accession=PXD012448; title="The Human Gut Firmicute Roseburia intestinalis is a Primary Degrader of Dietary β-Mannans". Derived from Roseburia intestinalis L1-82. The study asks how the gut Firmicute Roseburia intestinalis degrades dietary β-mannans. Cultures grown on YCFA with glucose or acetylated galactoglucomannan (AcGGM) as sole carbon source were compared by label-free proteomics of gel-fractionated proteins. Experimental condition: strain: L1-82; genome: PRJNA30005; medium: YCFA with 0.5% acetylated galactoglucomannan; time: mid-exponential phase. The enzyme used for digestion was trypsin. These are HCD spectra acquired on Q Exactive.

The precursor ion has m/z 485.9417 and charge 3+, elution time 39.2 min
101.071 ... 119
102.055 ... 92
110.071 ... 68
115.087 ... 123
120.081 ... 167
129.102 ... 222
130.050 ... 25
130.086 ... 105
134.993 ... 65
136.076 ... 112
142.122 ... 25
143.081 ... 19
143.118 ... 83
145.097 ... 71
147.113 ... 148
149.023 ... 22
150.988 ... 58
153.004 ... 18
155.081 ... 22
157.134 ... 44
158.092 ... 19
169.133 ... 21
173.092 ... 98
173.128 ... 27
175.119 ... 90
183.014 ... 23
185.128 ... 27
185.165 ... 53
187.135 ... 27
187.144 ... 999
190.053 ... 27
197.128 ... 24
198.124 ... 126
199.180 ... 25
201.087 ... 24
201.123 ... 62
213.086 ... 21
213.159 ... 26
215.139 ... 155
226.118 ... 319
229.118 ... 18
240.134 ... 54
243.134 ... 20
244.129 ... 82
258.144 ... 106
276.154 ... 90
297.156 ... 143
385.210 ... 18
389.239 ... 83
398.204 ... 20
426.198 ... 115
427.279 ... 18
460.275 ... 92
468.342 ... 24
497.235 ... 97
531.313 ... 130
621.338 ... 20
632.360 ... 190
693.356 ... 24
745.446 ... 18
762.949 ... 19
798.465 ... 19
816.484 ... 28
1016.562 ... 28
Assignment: TIPQAEALTAALEK (high, 99%)
Theoretical neutral mass: 1454.7981 Da | Mass error: +3.6 ppm | Backbone bonds with an ion: 10 of 13 | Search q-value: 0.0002 | Protein match: Adenylate kinase (adk, C7GCY3) | Location: 89-102 | Species: Roseburia intestinalis | Stretches of unproven order: T1-I2, P3-Q4, A5-E6
Peak labels:
mz,ion
187.144,a2
226.118,int PQ
129.102,y1-H2O
632.360,y6
215.139,b2
147.113,y1
297.156,int PQA
531.313,y5
198.124,int PQ-CO
115.087,int AA-CO
101.071,immonium Q
426.198,int PQAE
258.144,y2-H2O
130.086,y1-NH3
173.092,int TA
497.235,int PQAEA
460.275,y4
102.055,immonium E
276.154,y2
389.239,y3
244.129,int TAA
145.097,int TA-CO
157.134,int AL-CO
816.484,y8
1016.562,y10
185.128,int AL
197.128,b2-H2O
201.087,int AE
693.356,b7-H2O
155.081,int TA-H2O
243.134,int LE
621.338,y12++
798.465,y8-H2O
143.081,int AA
745.446,y7
385.210,int AEAL